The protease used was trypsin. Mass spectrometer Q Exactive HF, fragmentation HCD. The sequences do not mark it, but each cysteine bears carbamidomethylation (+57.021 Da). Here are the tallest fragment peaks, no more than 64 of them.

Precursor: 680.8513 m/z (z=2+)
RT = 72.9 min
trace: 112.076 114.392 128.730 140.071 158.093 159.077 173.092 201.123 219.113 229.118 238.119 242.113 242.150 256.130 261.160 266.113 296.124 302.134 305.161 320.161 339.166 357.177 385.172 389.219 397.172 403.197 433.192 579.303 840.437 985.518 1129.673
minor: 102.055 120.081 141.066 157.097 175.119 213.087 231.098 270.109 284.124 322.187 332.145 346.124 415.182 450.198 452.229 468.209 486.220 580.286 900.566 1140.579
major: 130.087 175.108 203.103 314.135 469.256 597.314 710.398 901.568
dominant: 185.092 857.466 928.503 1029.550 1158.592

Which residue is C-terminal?
R = arginine.

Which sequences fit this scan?
TTETAFLQFFR
Conf.: 0.99

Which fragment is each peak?
* 175.119 = y1
* 322.187 = y2
* 469.256 = y3
* 597.314 = y4
* 710.398 = y5
* 857.466 = y6
* 928.503 = y7
* 1029.550 = y8
* 1158.592 = y9
* 203.103 = b2
* 332.145 = b3
* 433.192 = b4
* 158.093 = y1-NH3
* 305.161 = y2-NH3
* 452.229 = y3-NH3
* 579.303 = y4-H2O
* 580.286 = y4-NH3
* 840.437 = y6-NH3
* 1140.579 = y9-H2O
* 185.092 = b2-H2O
* 314.135 = b3-H2O
* 415.182 = b4-H2O
* 486.220 = b5-H2O
* 175.108 = a2
* 173.092 = int TA
* 213.087 = int TE-H2O
* 219.113 = int AF
* 231.098 = int TE
* 242.150 = int LQ
* 261.160 = int FL
* 284.124 = int ETA-H2O
* 302.134 = int ETA
* 320.161 = int TAF
* 389.219 = int FLQ
* 102.055 = imm(E)
* 120.081 = imm(F)

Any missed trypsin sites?
The peptide contains none.

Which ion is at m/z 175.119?
m/z 175.119 = y1; the last residue (R), charge 1+.

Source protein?
Metalloendopeptidase (LOC116301183, A0A6P8IH27, Actinia tenebrosa), residues 122 to 132.